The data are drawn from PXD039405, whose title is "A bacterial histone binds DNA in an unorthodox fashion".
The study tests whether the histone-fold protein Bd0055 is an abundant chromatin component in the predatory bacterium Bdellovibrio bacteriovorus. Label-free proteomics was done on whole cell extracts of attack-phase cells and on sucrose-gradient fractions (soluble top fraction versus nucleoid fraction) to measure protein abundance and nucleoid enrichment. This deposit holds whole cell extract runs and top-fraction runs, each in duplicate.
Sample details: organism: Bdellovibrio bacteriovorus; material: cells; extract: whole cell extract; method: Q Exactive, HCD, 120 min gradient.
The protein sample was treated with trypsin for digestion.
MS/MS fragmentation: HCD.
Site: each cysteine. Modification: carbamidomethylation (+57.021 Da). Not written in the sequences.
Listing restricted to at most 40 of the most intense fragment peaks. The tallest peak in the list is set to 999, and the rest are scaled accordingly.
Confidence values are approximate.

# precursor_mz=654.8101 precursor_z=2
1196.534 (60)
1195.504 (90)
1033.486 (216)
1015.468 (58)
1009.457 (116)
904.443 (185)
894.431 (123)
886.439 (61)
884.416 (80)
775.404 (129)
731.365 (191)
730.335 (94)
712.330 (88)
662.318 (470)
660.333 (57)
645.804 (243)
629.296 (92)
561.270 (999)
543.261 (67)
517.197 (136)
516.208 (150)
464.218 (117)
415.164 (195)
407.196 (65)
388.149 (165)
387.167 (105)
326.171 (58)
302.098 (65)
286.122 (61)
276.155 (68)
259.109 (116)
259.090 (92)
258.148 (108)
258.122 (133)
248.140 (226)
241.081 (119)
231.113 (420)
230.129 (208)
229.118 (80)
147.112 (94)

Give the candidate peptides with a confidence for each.
QFEEITPGMEK, 0.99

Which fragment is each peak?
147.112 y1 | 276.155 y2 | 407.196 y3 | 464.218 y4 | 561.270 y5 | 662.318 y6 | 775.404 y7 | 904.443 y8 | 258.148 y2-H2O | 543.261 y5-H2O | 886.439 y8-H2O | 258.122 b2-H2O | 259.109 b2-NH3 | 387.167 b3-H2O | 388.149 b3-NH3 | 516.208 b4-H2O | 517.197 b4-NH3 | 629.296 b5-H2O | 730.335 b6-H2O | 884.416 b8-H2O | 248.140 a2 | 645.804 p-H2O^2+ | 241.081 internal EE-H2O | 259.090 internal EE | 286.122 internal PGM | 415.164 internal PGME

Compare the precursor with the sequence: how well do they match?
The calculated value is m/z 654.8107, and the resulting error is -0.8 ppm.